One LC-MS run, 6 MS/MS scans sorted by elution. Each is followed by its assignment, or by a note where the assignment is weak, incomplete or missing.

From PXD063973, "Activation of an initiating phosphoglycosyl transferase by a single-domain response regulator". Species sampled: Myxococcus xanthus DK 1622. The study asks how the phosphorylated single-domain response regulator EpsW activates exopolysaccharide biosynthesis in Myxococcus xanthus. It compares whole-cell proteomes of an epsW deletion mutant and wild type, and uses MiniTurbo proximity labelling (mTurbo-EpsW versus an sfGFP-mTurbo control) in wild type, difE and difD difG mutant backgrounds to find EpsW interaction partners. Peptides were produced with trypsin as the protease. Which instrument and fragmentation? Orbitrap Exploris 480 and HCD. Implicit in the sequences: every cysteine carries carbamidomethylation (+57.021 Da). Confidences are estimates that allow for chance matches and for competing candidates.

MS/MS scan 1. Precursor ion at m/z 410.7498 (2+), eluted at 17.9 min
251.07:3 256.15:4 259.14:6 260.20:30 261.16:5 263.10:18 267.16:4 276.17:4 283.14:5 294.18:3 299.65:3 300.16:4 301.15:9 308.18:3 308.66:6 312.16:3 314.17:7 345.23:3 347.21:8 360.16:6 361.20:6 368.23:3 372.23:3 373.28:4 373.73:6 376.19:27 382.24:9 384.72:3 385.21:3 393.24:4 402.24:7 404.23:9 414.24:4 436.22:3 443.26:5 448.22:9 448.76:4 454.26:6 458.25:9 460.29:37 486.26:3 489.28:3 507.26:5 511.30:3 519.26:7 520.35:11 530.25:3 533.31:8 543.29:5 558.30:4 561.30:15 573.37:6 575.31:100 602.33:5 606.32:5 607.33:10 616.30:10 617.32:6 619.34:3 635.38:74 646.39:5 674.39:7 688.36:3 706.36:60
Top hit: GKDFILK
Probability: 0.99
Assignments:
* 635.38 = y5
* 260.20 = y2
* 376.19 = DFI internal
* 561.30 = b5
* 520.35 = y4
* 301.15 = b3
* 448.22 = b4
* 382.24 = y6++
* 533.31 = a5
* 402.24 = precursor-NH3++
* 674.39 = b6
* 373.73 = y6-NH3++
* 283.14 = b3-H2O
* 543.29 = b5-H2O
* 646.39 = a6
* 373.28 = y3
* 489.28 = DFIL internal

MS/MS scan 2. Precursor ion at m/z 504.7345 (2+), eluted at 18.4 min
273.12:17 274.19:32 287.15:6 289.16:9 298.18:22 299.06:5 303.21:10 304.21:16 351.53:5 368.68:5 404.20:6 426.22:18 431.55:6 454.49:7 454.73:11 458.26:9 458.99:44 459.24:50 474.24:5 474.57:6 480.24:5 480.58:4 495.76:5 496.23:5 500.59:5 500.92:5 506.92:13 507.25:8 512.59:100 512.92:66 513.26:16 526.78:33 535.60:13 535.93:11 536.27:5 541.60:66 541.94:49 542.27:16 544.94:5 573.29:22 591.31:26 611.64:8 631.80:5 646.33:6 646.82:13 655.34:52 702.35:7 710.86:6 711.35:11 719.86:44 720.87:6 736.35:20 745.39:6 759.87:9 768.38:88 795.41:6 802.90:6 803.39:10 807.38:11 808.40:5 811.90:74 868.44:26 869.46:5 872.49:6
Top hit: SNAYFHGGR
Probability: 0.65
Assignments:
* 573.29 = y5
* 736.35 = y6
* 426.22 = y4
* 273.12 = b3
* 807.38 = y7
* 289.16 = y3
* 404.20 = y7++
* 287.15 = y5++
* 368.68 = y6++
* 496.23 = precursor-NH3++

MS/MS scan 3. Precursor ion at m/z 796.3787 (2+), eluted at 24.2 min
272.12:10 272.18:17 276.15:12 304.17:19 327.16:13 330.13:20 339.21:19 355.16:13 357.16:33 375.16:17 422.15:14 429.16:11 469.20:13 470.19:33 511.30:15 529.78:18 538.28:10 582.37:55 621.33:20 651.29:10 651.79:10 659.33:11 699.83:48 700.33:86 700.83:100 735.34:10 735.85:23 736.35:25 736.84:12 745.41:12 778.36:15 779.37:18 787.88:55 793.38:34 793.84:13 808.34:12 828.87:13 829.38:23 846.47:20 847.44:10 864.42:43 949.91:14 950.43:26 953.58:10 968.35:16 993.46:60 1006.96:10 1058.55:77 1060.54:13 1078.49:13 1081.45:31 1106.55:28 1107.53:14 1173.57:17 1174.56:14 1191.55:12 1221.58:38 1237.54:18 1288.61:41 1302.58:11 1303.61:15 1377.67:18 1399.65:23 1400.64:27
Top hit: GFVDDPDTYPIQPK
Probability: 0.70
Assignments:
* 1058.55 = y9
* 582.37 = y5
* 787.88 = precursor-NH3++
* 1288.61 = y11
* 846.47 = y7
* 330.13 = VDD internal
* 304.17 = b3
* 529.78 = y9++
* 1173.57 = y10
* 745.41 = y6
* 429.16 = DPDT internal

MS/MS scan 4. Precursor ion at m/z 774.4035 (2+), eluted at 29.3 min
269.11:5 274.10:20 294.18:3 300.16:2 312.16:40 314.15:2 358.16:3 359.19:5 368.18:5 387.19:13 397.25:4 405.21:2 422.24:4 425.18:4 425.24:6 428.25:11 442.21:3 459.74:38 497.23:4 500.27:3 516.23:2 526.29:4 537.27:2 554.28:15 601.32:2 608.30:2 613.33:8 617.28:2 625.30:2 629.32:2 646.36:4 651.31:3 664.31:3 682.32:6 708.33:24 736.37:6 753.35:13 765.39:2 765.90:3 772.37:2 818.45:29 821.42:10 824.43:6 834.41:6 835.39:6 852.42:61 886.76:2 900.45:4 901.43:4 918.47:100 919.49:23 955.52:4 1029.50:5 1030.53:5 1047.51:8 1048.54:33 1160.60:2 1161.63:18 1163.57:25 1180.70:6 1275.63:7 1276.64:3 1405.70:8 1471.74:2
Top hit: SGEIIETPITANFR
Probability: 0.90
Assignments:
* 1048.54 = y9
* 818.45 = y7
* 919.49 = y8
* 274.10 = b3
* 1161.63 = y10
* 387.19 = b4
* 359.19 = a4
* 1030.53 = y9-H2O
* 765.90 = precursor-NH3++
* 500.27 = b5
* 629.32 = b6
* 765.39 = precursor-H2O++
* 300.16 = GEI internal
* 601.32 = a6

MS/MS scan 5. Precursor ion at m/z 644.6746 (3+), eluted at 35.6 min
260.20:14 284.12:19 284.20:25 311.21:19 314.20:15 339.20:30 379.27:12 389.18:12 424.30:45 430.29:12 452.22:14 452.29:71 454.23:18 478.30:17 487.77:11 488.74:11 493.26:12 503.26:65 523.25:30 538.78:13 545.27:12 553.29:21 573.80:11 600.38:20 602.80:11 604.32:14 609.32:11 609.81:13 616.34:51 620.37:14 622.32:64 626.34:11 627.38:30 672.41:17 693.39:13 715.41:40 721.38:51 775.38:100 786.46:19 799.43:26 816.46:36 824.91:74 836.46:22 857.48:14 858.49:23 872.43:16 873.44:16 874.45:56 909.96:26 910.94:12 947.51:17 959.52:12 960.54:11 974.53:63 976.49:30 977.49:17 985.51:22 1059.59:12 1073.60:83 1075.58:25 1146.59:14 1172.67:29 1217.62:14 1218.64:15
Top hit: LAVVGEDAAQVAAVLGAAER, carrying a sodium ion in place of a proton (+21.982 Da) at an undetermined site
Probability: 0.40
Assignments:
* 775.38 = y16++
* 824.91 = y17++
* 503.26 = y5
* 874.45 = y18++
* 616.34 = y6
* 715.41 = y7
* 909.96 = y19++
* 284.20 = b3
* 786.46 = y8
* 857.48 = y9
* 1146.59 = b12
* 1217.62 = b13

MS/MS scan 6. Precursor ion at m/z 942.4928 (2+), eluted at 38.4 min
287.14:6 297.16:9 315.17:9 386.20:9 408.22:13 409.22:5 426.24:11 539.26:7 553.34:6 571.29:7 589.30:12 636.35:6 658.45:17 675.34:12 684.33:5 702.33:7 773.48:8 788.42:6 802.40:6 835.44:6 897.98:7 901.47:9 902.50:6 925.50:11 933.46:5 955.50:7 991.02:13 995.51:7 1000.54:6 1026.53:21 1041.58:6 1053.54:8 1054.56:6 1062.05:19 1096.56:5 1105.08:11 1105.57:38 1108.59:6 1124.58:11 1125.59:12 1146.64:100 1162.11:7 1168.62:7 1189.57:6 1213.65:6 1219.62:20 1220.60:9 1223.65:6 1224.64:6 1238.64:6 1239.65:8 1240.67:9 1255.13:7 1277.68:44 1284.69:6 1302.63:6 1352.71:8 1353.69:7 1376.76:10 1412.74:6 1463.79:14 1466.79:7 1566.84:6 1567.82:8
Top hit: GSIYSVMPFEN[+0.9840]SLLVVK
Probability: 0.90
Assignments:
* 1146.64 = y10
* 1277.68 = y11
* 658.45 = y6
* 1463.79 = y13
* 589.30 = b6-H2O
* 1376.76 = y12
* 773.48 = y7